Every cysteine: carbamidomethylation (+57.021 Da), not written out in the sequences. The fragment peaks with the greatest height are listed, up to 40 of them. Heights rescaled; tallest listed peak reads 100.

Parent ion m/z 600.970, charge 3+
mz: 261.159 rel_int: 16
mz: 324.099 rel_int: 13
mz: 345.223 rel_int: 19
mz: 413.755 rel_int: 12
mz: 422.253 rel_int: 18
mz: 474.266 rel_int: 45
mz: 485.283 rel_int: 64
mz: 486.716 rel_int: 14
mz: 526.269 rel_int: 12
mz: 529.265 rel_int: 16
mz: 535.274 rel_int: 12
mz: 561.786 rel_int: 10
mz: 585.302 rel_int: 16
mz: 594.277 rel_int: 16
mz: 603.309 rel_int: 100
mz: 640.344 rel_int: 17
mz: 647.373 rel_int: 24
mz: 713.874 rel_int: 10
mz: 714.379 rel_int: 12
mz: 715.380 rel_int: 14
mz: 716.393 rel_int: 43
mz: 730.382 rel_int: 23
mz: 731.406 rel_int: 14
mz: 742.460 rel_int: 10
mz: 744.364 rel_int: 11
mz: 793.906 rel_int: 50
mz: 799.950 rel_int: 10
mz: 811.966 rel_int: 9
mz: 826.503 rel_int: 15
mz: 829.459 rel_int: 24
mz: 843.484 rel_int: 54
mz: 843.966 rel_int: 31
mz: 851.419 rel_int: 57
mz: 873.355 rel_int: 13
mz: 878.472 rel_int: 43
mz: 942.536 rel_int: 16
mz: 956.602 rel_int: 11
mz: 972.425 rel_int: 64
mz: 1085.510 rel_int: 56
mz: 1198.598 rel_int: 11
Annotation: y3 (345.223), y4 (474.266), b8^2 (486.716), y5-H2O (585.302), y5 (603.309), y6 (716.393), y12^2 (744.364), y13^2 (793.906), y14^2 (851.419), b8 (972.425), b9 (1085.510), b10 (1198.598)
Candidate peptides: {"VDVEREEDLLEEVAR": "99%"}
Modified residues: none | Chemical formula: C75H125N21O30 | Theoretical neutral mass: 1799.8901 Da | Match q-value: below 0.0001 | Protein: Phenylalanine--tRNA ligase beta subunit (pheT, Q1D6D9) | Protein's organism: Myxococcus xanthus | Precursor neutral mass: 1799.888 Da

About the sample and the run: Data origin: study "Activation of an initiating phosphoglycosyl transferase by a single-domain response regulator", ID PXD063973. The sample derives from Myxococcus xanthus DK 1622. Experimental condition: strain: DK1622 background; material: cells. Enzyme: trypsin. Fragment spectra were generated by HCD and measured on Orbitrap Exploris 480.